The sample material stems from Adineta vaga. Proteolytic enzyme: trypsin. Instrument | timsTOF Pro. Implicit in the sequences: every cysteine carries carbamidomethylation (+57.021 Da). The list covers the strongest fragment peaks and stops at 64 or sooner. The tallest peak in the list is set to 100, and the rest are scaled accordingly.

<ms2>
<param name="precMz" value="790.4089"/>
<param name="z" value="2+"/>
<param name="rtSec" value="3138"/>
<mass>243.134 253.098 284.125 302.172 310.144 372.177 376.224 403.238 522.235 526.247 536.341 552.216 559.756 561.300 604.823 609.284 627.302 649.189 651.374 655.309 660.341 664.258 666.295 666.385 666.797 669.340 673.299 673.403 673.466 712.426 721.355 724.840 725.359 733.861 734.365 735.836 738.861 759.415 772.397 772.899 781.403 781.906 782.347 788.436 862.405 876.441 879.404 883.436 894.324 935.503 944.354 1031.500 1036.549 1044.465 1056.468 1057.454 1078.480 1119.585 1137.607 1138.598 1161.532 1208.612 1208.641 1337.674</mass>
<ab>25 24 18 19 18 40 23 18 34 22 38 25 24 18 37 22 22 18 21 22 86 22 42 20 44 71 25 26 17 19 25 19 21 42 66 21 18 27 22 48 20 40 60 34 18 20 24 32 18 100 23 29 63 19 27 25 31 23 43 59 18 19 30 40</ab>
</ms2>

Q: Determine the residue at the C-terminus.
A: Lysine, written K.

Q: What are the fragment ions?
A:
  536.341 y4
  673.403 y5
  788.436 y6
  935.503 y7
  1036.549 y8
  1137.607 y9
  1208.641 y10
  604.823 y10^2
  1337.674 y11
  669.340 y11^2
  733.861 y12^2
  243.134 b2
  372.177 b3
  1044.465 b9
  1119.585 y9-H2O
  660.341 y11-H2O^2
  725.359 y12-NH3^2
  526.247 b5-H2O
  627.302 b6-H2O
  781.403 precursor-H2O^2
  734.365 y12^2 13C

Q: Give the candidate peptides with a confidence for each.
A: IEEATTFDHYILK
Posterior probability: 0.99

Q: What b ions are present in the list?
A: b2, b3 and b9.

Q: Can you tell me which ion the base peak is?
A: The peak at m/z 935.503 comes from y7, that is, the last 7 residues (FDHYILK), charge 1+.

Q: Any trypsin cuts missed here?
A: Count: 0.

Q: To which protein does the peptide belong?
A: 39S ribosomal protein L28, mitochondrial (EDS130_LOCUS21544, A0A814XQM1, Adineta ricciae), residues 156 to 168 (other genes whose proteins hold it: 1).